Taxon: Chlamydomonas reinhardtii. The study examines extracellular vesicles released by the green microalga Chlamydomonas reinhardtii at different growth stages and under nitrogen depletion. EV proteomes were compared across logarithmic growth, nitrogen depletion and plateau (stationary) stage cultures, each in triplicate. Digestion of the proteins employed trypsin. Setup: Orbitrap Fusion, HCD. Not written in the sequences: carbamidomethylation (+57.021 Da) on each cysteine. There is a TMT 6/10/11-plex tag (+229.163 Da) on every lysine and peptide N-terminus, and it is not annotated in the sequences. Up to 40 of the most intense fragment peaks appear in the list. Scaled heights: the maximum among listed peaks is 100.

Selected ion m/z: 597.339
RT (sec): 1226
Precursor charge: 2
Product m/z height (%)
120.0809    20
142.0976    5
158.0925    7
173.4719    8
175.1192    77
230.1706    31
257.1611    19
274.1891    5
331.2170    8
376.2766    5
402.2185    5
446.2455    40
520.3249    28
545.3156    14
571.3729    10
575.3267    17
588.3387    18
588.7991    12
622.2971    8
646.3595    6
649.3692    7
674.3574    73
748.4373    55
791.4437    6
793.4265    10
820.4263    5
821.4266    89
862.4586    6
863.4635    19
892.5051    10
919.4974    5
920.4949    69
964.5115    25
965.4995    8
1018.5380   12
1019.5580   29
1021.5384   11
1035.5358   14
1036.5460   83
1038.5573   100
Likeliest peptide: TDVEFVVR (confidence 0.99)
PTMs: only the fixed ones; Chemical formula: C51[13C]4H89N12[15N]O16; Calculated mass: 1192.6655 Da; Bonds covered: 7 of 7; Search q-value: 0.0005; Protein's organism: Chlamydomonas reinhardtii; Observed mass: 1192.663 Da
Fragment ions:
| m/z | ion |
|---|---|
| 120.0809 | Imm-F |
| 158.0925 | y(1)-NH3 |
| 175.1192 | y(1) |
| 230.1706 | intact tag |
| 257.1611 | y(2)-NH3 |
| 274.1891 | y(2) |
| 331.2170 | b(1) |
| 446.2455 | b(2) |
| 520.3249 | y(4) |
| 545.3156 | b(3) |
| 588.3387 | precursor-H2O^2 |
| 646.3595 | a(4) |
| 649.3692 | y(5) |
| 674.3574 | b(4) |
| 748.4373 | y(6) |
| 793.4265 | a(5) |
| 821.4266 | b(5) |
| 863.4635 | y(7) |
| 892.5051 | a(6) |
| 920.4949 | b(6) |
| 1019.5580 | b(7) |